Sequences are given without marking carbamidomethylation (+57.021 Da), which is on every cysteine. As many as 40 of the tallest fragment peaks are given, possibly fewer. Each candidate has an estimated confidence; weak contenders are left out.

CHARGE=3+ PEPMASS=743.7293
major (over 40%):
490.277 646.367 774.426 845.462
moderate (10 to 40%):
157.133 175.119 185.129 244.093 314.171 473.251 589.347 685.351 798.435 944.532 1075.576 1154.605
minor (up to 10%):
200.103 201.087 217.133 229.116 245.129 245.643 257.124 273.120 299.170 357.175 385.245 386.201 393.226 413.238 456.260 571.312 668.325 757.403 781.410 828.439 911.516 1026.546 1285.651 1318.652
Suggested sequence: LAEVSANIIDQMVAQGVPFAR
Estimated confidence: 99%
Modified residues: none
Monoisotopic mass: 2228.1623 Da
Matched intensity: 99%
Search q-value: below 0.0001
From protein: succinate dehydrogenase (sdhA, A0A150WD54)
Position in protein: 118-138
Neutral mass: 2228.166 Da
Order taken from the database: L1-A2, S5-A6, F19-A20
Interpreted peaks:
mz,ion
157.133,a2
175.119,y1
185.129,b2
200.103,internal AQ
201.087,internal AE
217.133,internal PF-CO
229.116,internal EV
244.093,internal DQ
245.129,internal PF
245.643,y4^2+
257.124,internal AQG
273.120,internal SAN
299.170,internal ANI
314.171,b3
357.175,internal IDQ
385.245,a4
386.201,internal SANI
393.226,y3
413.238,b4
473.251,y4-NH3
490.277,y4
571.312,b6
589.347,y5
646.367,y6
668.325,b7-NH3
685.351,b7
757.403,y7-NH3
774.426,y7
781.410,b8-NH3
798.435,b8
828.439,y8-NH3
845.462,y8
911.516,b9
944.532,y9
1026.546,b10
1075.576,y10
1154.605,b11
1285.651,b12
1318.652,y12

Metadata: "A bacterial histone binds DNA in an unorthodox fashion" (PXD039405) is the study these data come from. Recorded for this sample: organism: Bdellovibrio bacteriovorus; material: cells; extract: whole cell extract; method: Q Exactive, HCD, 120 min gradient. Enzyme used for proteolysis: trypsin. Fragmentation method: HCD.